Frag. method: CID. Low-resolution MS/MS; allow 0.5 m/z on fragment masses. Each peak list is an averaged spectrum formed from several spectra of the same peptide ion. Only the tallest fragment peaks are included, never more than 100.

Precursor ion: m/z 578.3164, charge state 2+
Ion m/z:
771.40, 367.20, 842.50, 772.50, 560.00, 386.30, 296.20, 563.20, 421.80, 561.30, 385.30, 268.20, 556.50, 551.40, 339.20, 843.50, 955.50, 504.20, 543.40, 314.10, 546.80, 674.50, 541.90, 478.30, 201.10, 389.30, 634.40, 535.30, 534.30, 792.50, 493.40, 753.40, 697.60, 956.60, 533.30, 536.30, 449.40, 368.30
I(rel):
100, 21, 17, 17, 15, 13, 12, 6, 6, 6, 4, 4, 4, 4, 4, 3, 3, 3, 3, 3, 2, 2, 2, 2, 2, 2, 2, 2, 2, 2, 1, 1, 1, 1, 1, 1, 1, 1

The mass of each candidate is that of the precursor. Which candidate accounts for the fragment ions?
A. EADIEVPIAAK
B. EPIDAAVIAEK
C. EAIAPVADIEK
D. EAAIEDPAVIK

EAIAPVADIEK, candidate C. How many b and y ions match? 3 for A, 0 for B, 12 for C and 6 for D.

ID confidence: 0.99
Peak identities: 504.20 = y4, 674.50 = y6, 771.40 = y7, 386.30 = y7++, 842.50 = y8, 421.80 = y8++, 955.50 = y9, 314.10 = b3, 385.30 = b4, 296.20 = b3-H2O, 367.20 = b4-H2O, 563.20 = b6-H2O, 368.30 = b4-H2O M+1, 772.50 = y7 M+1, 843.50 = y8 M+1, 956.60 = y9 M+1